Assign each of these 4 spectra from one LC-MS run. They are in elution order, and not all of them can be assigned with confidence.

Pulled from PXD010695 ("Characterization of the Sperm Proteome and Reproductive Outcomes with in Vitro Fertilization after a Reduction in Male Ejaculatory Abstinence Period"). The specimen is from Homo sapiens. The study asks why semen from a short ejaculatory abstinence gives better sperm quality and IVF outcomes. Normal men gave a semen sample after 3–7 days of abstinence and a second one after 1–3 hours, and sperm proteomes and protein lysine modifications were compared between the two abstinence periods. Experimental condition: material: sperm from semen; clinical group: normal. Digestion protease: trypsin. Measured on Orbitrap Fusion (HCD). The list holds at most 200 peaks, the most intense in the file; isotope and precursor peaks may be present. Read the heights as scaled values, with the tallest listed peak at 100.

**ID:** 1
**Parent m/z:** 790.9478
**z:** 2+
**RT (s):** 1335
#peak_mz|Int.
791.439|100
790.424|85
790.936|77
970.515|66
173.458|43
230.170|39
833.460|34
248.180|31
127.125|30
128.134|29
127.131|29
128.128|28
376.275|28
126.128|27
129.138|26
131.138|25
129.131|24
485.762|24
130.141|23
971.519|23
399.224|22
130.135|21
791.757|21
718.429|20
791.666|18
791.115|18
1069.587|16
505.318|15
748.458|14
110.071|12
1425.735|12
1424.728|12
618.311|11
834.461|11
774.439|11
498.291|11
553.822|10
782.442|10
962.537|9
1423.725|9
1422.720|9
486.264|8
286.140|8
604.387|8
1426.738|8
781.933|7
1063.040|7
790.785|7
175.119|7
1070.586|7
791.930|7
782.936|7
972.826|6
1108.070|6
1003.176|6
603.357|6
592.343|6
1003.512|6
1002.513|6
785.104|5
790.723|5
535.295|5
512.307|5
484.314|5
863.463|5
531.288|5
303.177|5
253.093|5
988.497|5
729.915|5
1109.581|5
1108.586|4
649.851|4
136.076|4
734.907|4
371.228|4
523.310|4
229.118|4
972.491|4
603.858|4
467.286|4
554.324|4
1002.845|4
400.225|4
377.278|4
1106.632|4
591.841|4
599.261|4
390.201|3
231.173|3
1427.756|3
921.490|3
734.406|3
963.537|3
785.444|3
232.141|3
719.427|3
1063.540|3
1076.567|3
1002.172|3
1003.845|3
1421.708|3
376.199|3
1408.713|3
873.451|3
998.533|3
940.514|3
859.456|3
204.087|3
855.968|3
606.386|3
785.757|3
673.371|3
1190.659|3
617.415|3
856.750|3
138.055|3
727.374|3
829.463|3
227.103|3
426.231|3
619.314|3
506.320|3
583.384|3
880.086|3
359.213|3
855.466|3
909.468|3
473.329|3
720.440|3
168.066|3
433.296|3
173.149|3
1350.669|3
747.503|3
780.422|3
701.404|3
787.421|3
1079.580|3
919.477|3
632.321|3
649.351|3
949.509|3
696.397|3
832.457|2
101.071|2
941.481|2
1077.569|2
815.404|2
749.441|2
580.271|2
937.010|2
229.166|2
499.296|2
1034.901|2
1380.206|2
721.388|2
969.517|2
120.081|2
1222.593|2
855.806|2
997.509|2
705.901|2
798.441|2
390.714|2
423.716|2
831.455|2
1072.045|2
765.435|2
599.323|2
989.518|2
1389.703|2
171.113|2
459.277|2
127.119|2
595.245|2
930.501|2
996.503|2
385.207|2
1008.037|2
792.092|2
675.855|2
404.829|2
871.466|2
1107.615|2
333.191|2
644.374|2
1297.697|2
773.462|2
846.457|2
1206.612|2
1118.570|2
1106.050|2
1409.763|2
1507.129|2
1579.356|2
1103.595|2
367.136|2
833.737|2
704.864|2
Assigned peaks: 970.515 [y(6)], 230.170 [intact tag], 833.460 [y(5)], 127.125 [reporter], 128.134 [reporter], 127.131 [reporter], 128.128 [reporter], 376.275 [y(1)], 126.128 [reporter], 129.138 [reporter], 131.138 [reporter], 129.131 [reporter], 485.762 [y(6)^2], 130.141 [reporter], 971.519 [y(6) M+1], 399.224 [b(4)], 130.135 [reporter], 718.429 [y(4)], 1069.587 [y(7)], 505.318 [y(2)], 110.071 [imm H], 834.461 [y(5) M+1], 782.442 [precursor-H2O^2 M+1], 486.264 [y(6)^2 M+1], 286.140 [GID internal], 604.387 [y(3)], 781.933 [precursor-H2O^2], 1070.586 [y(7) M+1], 535.295 [y(7)^2], 512.307 [b(5)], 484.314 [a(5)], 863.463 [b(8)], 734.907 [y(11)^2 M+1], 371.228 [a(4)], 400.225 [b(4) M+1], 377.278 [y(1) M+1], 591.841 [y(8)^2], 231.173 [intact tag M+1], 734.406 [y(11)^2], 719.427 [y(4) M+1], 1076.567 [b(10)], 506.320 [y(2) M+1], 701.404 [y(4)-NH3], 649.351 [y(9)^2], 1077.569 [b(10) M+1], 171.113 [b(2)], 127.119 [reporter], 1297.697 [y(9)], 367.136 [HDN internal]
Interpretation: IGIDLVHDNVEK[TMT6plex] (99%)
Elemental formula: C67[13C]4H118N17[15N]O22
Theoretical neutral mass: 1579.8773 Da
Bonds covered: 11 of 11
Residues the ladder does not order: none

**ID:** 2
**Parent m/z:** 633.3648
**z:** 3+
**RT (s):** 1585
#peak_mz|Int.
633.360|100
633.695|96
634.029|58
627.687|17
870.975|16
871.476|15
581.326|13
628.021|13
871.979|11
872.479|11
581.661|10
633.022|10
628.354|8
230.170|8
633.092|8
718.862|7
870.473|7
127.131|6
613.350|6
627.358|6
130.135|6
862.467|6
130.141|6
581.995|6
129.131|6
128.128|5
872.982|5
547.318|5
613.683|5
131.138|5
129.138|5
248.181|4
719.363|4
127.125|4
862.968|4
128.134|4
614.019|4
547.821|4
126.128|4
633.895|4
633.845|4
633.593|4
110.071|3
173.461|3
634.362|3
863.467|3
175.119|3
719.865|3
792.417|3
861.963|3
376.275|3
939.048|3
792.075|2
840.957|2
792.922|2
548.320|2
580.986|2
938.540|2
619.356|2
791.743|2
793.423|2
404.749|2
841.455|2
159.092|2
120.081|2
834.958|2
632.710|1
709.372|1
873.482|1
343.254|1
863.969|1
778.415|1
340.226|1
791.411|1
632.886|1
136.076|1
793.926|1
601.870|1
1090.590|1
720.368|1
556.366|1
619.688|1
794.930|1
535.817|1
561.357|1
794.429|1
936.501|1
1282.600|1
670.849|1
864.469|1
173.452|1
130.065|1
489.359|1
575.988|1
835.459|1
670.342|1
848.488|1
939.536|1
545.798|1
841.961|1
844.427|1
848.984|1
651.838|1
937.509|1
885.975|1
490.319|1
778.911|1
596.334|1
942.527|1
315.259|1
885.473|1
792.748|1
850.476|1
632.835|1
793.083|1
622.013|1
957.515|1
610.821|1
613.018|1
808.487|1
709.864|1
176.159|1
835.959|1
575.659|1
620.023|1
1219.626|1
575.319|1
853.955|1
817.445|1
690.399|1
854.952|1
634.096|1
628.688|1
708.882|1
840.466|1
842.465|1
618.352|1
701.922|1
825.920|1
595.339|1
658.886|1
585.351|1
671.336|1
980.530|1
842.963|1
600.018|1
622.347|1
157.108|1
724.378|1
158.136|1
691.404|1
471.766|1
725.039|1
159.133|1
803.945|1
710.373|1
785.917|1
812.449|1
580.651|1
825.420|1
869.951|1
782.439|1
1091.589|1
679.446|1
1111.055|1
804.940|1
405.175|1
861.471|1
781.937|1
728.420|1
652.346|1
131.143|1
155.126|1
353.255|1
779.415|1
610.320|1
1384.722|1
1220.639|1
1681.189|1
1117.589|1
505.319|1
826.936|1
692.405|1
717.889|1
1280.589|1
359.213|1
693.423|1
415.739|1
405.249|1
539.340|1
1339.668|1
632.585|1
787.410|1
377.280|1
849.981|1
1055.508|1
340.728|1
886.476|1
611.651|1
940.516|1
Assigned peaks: none made
Interpretation: no confident match

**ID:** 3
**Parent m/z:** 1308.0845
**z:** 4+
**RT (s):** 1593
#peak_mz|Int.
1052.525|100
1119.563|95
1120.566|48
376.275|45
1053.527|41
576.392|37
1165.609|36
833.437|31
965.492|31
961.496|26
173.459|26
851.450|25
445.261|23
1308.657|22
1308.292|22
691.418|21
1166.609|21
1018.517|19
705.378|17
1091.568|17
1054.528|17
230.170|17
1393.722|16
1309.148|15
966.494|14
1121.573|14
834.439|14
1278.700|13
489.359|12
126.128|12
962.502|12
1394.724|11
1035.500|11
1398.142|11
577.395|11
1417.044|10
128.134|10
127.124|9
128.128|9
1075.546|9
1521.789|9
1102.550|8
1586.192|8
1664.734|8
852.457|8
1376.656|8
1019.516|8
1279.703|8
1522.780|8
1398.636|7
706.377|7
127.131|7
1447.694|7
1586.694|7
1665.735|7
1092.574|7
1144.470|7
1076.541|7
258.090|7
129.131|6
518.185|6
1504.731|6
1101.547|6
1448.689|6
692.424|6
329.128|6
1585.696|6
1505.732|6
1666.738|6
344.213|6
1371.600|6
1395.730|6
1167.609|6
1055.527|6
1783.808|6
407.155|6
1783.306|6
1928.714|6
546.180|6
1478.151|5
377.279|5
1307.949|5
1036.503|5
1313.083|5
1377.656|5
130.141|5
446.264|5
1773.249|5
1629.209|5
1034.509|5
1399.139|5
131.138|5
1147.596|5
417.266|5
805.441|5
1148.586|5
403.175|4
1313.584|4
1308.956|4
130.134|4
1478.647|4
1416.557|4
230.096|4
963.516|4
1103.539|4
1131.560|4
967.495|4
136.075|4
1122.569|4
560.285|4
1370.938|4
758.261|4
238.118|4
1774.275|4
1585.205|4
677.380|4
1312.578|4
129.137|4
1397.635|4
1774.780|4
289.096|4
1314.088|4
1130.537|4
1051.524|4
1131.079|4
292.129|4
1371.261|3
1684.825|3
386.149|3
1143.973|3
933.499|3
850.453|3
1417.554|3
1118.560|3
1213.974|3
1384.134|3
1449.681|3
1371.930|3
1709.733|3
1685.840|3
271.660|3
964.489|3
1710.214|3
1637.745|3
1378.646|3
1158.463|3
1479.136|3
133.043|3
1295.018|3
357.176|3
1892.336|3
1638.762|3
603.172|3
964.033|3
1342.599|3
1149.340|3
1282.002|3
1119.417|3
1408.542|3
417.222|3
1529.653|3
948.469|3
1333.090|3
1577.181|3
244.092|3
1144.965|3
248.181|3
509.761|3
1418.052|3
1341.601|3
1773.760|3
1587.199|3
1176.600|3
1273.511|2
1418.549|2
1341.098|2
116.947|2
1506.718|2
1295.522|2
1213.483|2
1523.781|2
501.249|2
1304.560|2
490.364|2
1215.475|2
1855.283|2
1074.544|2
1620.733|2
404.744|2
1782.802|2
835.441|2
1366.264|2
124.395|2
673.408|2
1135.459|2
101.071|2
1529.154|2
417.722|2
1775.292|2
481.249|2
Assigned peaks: 1052.525 [y(7)], 1119.563 [b(8)], 1120.566 [b(8) M+1], 376.275 [y(1)], 1053.527 [y(7) M+1], 576.392 [y(3)], 1165.609 [y(8)], 833.437 [b(5)], 965.492 [y(6)], 961.496 [b(6)], 851.450 [y(5)], 445.261 [b(2)], 691.418 [y(4)], 1166.609 [y(8) M+1], 1018.517 [b(7)], 705.378 [b(4)], 1091.568 [a(8)], 1054.528 [y(7) M+2], 230.170 [intact tag], 1393.722 [y(10)], 966.494 [y(6) M+1], 1121.573 [b(8) M+2], 834.439 [b(5) M+1], 1278.700 [y(9)], 489.359 [y(2)], 126.128 [reporter], 962.502 [b(6) M+1], 1394.724 [y(10) M+1], 1035.500 [y(7)-NH3], 1398.142 [b(21)^2 M+1], 577.395 [y(3) M+1], 128.134 [reporter], 127.124 [reporter], 128.128 [reporter], 1521.789 [y(11)], 1102.550 [b(8)-H2O M+1], 1664.734 [b(13)], 852.457 [y(5) M+1], 1376.656 [b(10)], 1019.516 [b(7) M+1], 1279.703 [y(9) M+1], 1522.780 [y(11) M+1], 1398.636 [b(21)^2 M+2], 706.377 [b(4) M+1], 127.131 [reporter], 1447.694 [b(11)], 1665.735 [b(13) M+1], 1092.574 [a(8) M+1], 258.090 [PC[Carbamidomethyl] internal], 129.131 [reporter], 1101.547 [b(8)-H2O], 1448.689 [b(11) M+1], 692.424 [y(4) M+1], 329.128 [PC[Carbamidomethyl]A internal], 1666.738 [b(13) M+2], 344.213 [b(1)], 1371.600 [y(31)^3 M+2], 1395.730 [y(10) M+2], 1167.609 [y(8) M+2], 1055.527 [y(7) M+3], 1783.808 [y(26)^2 M+1], 407.155 [YQD internal], 1783.306 [y(26)^2], 546.180 [PC[Carbamidomethyl]AGC[Carbamidomethyl] internal], 377.279 [y(1) M+1], 1036.503 [y(7)-NH3 M+1], 1313.083 [b(19)^2 M+1], 1377.656 [b(10) M+1], 130.141 [reporter], 446.264 [b(2) M+1], 1773.249 [b(27)^2], 1629.209 [b(25)^2], 1034.509 [y(7)-H2O], 1399.139 [b(21)^2 M+3], 131.138 [reporter], 1147.596 [y(8)-H2O], 417.266 [a(2)], 805.441 [a(5)], 1313.584 [b(19)^2 M+2], 130.134 [reporter], 230.096 [PC[Carbamidomethyl]-CO internal], 967.495 [y(6) M+2], 136.075 [imm Y], 1122.569 [b(8) M+3], 1370.938 [y(31)^3], 1774.275 [b(27)^2 M+2], 677.380 [a(4)], 1312.578 [b(19)^2], 129.137 [reporter], 1397.635 [b(21)^2], 1774.780 [b(27)^2 M+3], 289.096 [C[Carbamidomethyl]Q internal], 1314.088 [b(19)^2 M+3], 292.129 [YQ internal], 1371.261 [y(31)^3 M+1], 386.149 [PC[Carbamidomethyl]AG internal], 933.499 [a(6)], 1449.681 [b(11) M+2], 1371.930 [y(31)^3 M+3], 133.043 [imm C(cam)], 357.176 [QDL internal], 603.172 [PDDC[Carbamidomethyl]D internal], 417.222 [y(5)-H2O^2], 948.469 [y(6)-NH3], 1577.181 [b(24)-NH3^2], 244.092 [QD internal], 1341.601 [b(20)^2 M+1], 1773.760 [b(27)^2 M+1], 1341.098 [b(20)^2], 1523.781 [y(11) M+2], 490.364 [y(2) M+1], 835.441 [b(5) M+2], 673.408 [y(4)-H2O], 101.071 [imm Q], 417.722 [y(5)-H2O^2 M+1]
Interpretation: [TMT6plex]-NTPYQQGTPC[Carbamidomethyl]AGC[Carbamidomethyl]PDDC[Carbamidomethyl]DK[TMT6plex]GLC[Carbamidomethyl]TN[Deamidated]SC[Carbamidomethyl]QYQDLLSNC[Carbamidomethyl]DSLK[TMT6plex] (80%) or [TMT6plex]-NTPYQQGTPC[Carbamidomethyl]AGC[Carbamidomethyl]PDDC[Carbamidomethyl]DK[TMT6plex]GLC[Carbamidomethyl]TNSC[Carbamidomethyl]Q[Deamidated]YQDLLSNC[Carbamidomethyl]DSLK[TMT6plex] (5%)
The site of the modification is ambiguous.

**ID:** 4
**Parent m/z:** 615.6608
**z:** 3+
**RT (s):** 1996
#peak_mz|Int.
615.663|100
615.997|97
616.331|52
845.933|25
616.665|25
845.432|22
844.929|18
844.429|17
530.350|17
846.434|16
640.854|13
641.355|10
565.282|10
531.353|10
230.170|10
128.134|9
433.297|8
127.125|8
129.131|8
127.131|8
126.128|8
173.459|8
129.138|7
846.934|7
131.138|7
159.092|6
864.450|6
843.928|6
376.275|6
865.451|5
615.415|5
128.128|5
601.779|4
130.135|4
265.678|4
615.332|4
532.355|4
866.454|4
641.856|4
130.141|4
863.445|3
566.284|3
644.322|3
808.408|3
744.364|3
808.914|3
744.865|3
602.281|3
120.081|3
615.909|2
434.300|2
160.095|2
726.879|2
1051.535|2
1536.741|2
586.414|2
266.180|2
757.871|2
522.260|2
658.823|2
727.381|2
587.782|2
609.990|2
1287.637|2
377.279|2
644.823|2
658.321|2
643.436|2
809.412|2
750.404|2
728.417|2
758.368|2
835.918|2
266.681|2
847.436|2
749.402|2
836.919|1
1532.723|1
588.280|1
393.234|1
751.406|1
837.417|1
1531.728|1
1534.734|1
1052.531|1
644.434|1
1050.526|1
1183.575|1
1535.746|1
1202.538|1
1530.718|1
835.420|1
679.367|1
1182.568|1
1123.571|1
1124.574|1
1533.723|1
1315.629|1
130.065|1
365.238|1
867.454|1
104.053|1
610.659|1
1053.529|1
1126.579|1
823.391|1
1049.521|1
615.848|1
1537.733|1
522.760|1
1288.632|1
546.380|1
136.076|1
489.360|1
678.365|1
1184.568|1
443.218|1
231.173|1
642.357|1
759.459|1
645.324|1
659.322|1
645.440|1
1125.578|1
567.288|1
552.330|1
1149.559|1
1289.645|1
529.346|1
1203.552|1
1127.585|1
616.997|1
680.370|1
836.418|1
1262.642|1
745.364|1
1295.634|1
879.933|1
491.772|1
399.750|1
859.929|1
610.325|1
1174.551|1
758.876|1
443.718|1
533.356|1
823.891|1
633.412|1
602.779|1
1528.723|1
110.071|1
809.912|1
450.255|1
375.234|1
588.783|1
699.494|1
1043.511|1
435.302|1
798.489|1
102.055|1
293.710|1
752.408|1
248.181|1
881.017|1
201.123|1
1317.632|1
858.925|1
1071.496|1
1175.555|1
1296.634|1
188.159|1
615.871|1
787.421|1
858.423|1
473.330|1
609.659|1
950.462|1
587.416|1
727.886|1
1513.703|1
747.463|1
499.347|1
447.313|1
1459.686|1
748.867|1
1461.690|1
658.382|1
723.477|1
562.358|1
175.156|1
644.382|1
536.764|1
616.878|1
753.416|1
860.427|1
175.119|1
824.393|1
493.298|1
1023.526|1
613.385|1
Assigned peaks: none made
Interpretation: none found